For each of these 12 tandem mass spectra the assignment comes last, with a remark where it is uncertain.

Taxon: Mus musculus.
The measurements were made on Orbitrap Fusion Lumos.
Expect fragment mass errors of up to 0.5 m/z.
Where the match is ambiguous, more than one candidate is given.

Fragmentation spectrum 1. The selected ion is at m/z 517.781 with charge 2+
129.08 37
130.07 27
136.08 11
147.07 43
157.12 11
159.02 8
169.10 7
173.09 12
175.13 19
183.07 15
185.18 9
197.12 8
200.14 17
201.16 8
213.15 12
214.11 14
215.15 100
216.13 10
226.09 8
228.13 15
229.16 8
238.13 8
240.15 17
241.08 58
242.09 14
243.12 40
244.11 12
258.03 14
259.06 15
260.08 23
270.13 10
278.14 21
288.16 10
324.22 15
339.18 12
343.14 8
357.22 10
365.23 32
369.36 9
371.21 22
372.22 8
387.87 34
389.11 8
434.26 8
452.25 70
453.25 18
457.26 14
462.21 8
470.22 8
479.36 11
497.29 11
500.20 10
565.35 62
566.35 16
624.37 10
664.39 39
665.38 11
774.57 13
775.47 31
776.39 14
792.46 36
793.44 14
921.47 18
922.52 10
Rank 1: LEVQLASM(ox)K (confidence 0.75) / LEQVLASM(ox)K (confidence 0.25)
Fragment annotation, assuming the first:
- y1-H2O, 129.08
- y1, 147.07
- a2, 215.15
- b2, 243.12
- b3-H2O, 324.22
- y4-H2O, 434.26
- y4, 452.25
- b4, 470.22
- y5, 565.35
- y7, 792.46
- y7 M+1, 793.44
- y8, 921.47
- y8 M+1, 922.52

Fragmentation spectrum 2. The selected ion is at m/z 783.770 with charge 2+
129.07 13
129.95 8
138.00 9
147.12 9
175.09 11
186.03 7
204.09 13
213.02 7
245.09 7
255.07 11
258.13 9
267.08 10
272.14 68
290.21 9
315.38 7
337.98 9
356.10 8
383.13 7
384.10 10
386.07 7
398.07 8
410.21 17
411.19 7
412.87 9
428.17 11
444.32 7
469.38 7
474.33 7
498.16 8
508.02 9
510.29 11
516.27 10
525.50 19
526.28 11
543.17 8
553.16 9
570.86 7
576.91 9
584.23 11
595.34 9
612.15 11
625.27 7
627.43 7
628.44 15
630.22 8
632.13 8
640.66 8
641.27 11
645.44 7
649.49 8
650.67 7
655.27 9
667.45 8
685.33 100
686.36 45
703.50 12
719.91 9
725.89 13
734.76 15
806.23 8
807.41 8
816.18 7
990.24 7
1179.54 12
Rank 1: unknown

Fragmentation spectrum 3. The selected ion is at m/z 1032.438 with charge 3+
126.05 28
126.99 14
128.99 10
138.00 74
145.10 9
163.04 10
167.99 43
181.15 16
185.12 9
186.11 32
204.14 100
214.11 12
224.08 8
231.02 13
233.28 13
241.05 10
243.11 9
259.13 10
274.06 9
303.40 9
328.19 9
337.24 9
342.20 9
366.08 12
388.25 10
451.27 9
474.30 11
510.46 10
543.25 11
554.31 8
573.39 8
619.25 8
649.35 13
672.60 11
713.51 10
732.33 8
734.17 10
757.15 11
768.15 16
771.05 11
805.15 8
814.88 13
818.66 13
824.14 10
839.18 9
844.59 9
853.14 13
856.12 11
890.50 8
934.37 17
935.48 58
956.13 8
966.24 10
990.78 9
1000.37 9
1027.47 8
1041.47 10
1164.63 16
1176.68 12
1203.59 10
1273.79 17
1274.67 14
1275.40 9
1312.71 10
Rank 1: no peptide assigned

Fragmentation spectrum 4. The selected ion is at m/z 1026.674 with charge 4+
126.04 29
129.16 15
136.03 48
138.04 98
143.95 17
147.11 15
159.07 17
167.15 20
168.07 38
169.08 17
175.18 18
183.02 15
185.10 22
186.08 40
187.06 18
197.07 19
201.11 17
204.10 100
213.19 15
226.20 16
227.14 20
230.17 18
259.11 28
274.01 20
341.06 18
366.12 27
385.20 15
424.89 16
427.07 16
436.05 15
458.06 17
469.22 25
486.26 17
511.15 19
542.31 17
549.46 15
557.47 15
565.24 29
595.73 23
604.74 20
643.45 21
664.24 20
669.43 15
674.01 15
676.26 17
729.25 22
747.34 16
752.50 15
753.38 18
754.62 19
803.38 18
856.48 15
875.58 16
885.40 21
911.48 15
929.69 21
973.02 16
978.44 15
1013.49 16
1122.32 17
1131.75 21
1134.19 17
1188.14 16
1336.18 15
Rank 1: unidentified

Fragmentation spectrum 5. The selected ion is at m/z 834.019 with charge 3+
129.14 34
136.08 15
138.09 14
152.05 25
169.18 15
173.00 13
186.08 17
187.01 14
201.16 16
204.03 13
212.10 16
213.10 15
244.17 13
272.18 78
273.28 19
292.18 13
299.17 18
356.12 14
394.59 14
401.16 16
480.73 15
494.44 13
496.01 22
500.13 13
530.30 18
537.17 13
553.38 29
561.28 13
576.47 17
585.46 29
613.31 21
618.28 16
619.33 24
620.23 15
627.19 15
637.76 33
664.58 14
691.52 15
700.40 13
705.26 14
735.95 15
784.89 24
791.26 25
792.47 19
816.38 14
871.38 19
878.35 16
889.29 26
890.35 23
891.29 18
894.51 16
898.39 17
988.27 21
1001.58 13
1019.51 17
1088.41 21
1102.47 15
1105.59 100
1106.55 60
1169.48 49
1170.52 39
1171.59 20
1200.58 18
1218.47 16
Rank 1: KYSNS(ph)DNVETIPNSGHM(ox)EEPR (confidence 0.50) / KYS(ph)NSDNVETIPNSGHM(ox)EEPR (confidence 0.45)
Protein: Metabotropic glycine receptor (Gpr158, Q8C419) | Position in protein: 942-962
Fragment annotation, assuming the first:
- imm Y, 136.08
- y3^2+, 201.16
- y2, 272.18
- b2, 292.18
- y3, 401.16
- y4, 530.30
- y10^2+, 585.46
- y7, 871.38
- b7, 889.29
- b8, 988.27
- b18-H3PO4^2+, 1001.58
- b9-H3PO4, 1019.51
- y10, 1169.48
- y10 M+1, 1170.52
- b10, 1218.47

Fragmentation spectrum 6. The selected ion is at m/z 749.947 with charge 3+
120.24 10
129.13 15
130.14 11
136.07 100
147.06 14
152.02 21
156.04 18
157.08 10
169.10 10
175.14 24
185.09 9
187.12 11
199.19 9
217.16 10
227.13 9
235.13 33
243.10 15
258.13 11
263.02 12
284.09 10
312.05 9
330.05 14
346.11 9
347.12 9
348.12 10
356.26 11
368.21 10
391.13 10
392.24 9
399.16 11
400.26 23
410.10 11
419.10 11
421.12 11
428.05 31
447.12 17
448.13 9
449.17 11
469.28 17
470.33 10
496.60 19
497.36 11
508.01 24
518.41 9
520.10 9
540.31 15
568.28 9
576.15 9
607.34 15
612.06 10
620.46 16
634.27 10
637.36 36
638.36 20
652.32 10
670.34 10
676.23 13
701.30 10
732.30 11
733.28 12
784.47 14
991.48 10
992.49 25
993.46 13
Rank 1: not identified

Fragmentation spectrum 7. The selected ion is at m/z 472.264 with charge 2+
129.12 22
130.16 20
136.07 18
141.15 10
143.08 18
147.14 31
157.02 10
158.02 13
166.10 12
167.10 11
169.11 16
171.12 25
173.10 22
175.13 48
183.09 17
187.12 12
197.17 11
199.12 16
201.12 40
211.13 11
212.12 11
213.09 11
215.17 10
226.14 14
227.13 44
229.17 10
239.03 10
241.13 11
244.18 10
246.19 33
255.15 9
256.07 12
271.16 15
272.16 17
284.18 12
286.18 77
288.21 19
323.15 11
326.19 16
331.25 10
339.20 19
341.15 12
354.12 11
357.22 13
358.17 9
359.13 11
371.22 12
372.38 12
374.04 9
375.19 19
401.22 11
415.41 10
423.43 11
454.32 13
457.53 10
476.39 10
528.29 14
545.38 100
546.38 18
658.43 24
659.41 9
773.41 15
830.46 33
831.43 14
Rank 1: no confident match

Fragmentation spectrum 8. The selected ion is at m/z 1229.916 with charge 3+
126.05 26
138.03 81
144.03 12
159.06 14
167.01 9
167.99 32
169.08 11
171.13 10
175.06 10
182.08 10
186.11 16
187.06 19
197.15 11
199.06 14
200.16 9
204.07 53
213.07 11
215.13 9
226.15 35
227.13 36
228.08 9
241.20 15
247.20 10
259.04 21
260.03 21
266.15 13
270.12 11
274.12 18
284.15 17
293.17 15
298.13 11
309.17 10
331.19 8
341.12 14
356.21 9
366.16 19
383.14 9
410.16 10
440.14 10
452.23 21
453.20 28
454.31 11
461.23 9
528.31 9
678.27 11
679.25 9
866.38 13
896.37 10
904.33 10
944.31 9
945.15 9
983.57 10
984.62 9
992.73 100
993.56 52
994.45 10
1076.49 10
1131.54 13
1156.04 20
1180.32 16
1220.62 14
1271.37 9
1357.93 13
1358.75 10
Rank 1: unknown

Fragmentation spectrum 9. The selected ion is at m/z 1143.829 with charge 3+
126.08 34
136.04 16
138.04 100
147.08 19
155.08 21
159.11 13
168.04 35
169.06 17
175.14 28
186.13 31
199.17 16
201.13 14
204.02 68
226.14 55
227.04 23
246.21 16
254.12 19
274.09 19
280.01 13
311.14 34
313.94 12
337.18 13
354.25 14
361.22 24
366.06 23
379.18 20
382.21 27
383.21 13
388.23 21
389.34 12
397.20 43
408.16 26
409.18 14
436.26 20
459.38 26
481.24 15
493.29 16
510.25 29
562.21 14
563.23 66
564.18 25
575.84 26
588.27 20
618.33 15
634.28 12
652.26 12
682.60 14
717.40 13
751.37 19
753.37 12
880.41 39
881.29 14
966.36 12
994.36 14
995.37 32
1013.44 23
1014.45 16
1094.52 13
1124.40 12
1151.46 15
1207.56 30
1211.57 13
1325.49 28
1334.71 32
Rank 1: unidentified

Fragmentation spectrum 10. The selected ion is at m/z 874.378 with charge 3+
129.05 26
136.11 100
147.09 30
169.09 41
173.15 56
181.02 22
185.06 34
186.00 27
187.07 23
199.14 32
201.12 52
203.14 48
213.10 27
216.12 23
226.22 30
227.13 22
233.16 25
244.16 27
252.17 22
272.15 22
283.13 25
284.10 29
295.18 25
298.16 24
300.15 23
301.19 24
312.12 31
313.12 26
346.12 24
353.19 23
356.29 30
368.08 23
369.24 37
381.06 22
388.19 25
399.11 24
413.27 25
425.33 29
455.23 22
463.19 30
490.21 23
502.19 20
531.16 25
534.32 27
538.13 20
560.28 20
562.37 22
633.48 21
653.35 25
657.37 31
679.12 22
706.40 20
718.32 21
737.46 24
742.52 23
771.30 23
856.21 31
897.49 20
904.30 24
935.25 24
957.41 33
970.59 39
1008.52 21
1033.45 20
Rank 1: no peptide assigned

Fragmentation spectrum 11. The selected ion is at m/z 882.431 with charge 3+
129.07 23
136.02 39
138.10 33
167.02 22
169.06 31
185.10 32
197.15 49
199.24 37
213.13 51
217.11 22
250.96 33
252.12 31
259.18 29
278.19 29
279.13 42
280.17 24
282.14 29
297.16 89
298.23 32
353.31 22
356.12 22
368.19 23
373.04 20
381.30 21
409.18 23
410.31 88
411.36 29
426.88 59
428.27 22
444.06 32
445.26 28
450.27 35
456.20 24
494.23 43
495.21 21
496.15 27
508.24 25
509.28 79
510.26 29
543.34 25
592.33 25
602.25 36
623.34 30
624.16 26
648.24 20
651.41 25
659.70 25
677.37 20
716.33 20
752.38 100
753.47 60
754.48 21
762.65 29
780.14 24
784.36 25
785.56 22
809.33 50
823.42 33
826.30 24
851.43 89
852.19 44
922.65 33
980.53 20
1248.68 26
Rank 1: not identified

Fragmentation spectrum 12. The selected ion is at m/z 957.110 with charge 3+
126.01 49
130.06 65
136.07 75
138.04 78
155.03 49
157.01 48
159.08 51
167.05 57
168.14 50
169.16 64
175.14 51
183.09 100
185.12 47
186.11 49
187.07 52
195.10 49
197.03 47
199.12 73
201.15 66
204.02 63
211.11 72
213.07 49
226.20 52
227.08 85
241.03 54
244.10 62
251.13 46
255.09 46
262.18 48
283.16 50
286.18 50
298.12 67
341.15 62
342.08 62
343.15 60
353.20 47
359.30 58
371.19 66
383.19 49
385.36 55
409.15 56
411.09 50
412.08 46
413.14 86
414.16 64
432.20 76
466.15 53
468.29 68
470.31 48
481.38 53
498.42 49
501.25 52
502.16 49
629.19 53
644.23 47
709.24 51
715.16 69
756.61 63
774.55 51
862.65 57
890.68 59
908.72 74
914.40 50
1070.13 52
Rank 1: not identified